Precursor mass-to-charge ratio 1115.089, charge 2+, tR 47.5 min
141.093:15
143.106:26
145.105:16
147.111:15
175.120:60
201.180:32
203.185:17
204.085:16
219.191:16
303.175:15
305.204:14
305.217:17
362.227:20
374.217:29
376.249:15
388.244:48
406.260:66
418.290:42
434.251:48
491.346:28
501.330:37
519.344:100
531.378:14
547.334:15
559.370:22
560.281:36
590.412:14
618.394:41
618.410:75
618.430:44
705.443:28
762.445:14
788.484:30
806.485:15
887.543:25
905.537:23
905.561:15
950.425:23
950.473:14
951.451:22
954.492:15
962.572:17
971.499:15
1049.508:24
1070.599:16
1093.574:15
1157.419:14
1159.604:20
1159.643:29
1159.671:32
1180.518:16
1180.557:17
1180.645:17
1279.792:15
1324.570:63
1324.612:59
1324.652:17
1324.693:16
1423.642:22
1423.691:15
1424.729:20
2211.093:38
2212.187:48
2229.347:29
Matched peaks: 175.12 y1 +R, 303.18 y2 +Q, 374.22 y3 +A, 560.28 y5 +GE, 950.43 y8 +FNE, 1049.51 y9 +V, 1180.56 y10 +M, 1324.61 y12 +GS, 1423.64 y13 +V, 406.26 b1 +[iTRAQ8plex]-T, 519.34 b2 +L, 618.41 b3 +V, 705.44 b4 +S, 806.49 b5 +T, 905.56 b6 +V, 962.57 b7 +G, 1180.65 b9 +SM, 501.33 b2-H2O, 788.48 b5-H2O, 887.54 b6-H2O, 491.35 a2, 590.41 a3
Best candidate: [iTRAQ8plex]-TLVSTVGSMVFNEGEAQR
Chance of being right: 90%
Competing matches: none
PTMs: an iTRAQ 8-plex tag on the N-terminus
Explained intensity: 43%
Precursor neutral mass: 2228.163 Da
Residues the ladder does not order: F11-E13, G14-E15

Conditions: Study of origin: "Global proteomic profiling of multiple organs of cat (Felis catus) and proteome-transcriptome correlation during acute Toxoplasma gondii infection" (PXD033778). Species: Felis catus. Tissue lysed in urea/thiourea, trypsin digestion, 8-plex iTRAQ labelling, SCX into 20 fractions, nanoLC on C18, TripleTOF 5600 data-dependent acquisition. Sample details: time: 7 days post-infection. Digestion protease: trypsin. Spectra were acquired on TripleTOF 5600.